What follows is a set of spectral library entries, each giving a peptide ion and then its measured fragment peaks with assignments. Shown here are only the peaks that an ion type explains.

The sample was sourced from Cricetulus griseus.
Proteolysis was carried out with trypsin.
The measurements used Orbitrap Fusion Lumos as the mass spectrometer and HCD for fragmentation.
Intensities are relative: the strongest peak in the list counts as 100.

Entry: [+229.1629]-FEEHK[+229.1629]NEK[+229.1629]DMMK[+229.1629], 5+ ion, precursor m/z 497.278
120.0808	4	Imm-F
230.1703	100	cleaved tag
349.2448	4	a1
376.2764	39	y1
377.2191	6	b5^3
377.2396	9	b1
386.6956	15	b4^2
415.2325	8	b6^3
458.2466	5	b7^3
478.2861	7	a2
506.2820	28	b2
507.3172	17	y2
555.8250	13	y5^2
565.3240	6	b5^2
571.0000	20	y8^3
607.3292	13	a3
611.3409	5	y6-H2O^2
615.6753	9	b9^3
616.6865	5	y9^3
620.3461	7	y6^2
635.3239	51	b3
638.3566	15	y3
677.3673	21	y7^2
716.3774	5	internal NEK[+229.1629]D
753.3836	9	y4
Posterior probability: 99%